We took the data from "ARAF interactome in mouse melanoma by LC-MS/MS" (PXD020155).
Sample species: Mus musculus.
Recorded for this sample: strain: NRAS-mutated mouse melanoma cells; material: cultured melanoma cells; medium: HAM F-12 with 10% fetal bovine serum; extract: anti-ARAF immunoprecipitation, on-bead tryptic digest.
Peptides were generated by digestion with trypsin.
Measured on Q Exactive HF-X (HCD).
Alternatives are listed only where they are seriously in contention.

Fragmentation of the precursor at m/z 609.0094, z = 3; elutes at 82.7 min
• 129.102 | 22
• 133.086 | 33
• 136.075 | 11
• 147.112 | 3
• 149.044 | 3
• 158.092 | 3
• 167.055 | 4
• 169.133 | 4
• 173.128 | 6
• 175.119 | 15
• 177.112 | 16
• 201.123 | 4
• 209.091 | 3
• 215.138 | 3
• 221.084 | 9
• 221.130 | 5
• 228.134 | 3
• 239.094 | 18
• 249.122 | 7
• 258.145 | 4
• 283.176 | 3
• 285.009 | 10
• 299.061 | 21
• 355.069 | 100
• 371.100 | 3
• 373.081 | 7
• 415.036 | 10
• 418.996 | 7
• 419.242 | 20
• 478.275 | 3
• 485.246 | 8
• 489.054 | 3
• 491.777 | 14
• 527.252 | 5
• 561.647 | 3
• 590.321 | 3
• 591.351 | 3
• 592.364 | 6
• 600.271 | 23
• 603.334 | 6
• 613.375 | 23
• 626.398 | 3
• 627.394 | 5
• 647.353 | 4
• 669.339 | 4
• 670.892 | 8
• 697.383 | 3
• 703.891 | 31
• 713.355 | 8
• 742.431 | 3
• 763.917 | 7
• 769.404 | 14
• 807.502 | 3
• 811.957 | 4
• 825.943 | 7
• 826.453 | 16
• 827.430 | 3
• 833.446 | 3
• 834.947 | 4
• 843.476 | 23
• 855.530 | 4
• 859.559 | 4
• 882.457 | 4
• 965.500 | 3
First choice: AARADDLLRPVLDMLR, probability 99%
PTMs: none; Error: +1.3 ppm; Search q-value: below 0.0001; Organism: Mus musculus; Observed mass: 1824.006 Da
Assigned peaks:
m/z 158.092: y1-NH3
m/z 175.119: y1
m/z 419.242: y3
m/z 485.246: b5
m/z 491.777: b9 2+
m/z 561.647: y14 3+
m/z 600.271: b6
m/z 603.334: parent-NH3 3+
m/z 613.375: y10 2+
m/z 647.353: y5
m/z 670.892: y11 2+
m/z 703.891: b13 2+
m/z 713.355: b7
m/z 763.917: y13 2+
m/z 769.404: b14 2+
m/z 825.943: b15 2+
m/z 833.446: y14-NH3 2+
m/z 843.476: y7
m/z 965.500: b9-NH3